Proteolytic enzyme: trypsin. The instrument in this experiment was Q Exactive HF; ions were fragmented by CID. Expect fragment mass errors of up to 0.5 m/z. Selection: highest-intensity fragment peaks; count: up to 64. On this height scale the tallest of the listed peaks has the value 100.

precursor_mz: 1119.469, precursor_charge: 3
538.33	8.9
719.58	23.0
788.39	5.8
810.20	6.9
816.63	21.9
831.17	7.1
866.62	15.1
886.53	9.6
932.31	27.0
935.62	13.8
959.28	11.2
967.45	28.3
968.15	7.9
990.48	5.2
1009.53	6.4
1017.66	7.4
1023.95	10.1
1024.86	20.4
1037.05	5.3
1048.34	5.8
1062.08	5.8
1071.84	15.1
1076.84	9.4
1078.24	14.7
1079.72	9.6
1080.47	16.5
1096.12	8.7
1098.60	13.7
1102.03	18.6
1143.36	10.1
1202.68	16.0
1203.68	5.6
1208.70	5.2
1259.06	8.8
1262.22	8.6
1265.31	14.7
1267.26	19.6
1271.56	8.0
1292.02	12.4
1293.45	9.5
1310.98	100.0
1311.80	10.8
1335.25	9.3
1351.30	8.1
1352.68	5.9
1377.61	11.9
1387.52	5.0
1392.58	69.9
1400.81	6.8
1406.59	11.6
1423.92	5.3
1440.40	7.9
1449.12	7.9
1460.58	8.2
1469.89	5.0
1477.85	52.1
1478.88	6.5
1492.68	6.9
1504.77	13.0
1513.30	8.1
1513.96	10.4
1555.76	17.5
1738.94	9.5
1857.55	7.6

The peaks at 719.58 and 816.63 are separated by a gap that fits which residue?
With a residue mass of 97.05, proline (P) matches the gap of 97.05.

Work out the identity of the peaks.
- y6, 719.58
- y13^2+, 810.20
- y7, 816.63
- y14^2+, 866.62
- y15^2+, 932.31
- b9-H2O, 935.62
- y16^2+, 967.45
- y26^3+, 1009.53
- y17^2+, 1023.95
- y18-H2O^2+, 1071.84
- y28^3+, 1076.84
- y20^2+, 1202.68
- b22-H2O^2+, 1262.22
- y21^2+, 1267.26
- y22^2+, 1310.98
- y11, 1352.68
- b13, 1423.92
- y24-H2O^2+, 1440.40
- y24^2+, 1449.12
- y25^2+, 1477.85
- y26^2+, 1513.30
- b16, 1738.94

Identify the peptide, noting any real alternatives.
ETTAGNYSEDEIIAMLHEC[Carbamidomethyl]NM[Oxidation]DPDETAQR
Match confidence: firm, 98%

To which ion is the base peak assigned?
That's y22^2+ at m/z 1310.98, in other words the last 22 residues (SEDEIIAMLHECNMDPDETAQR), charge 2+.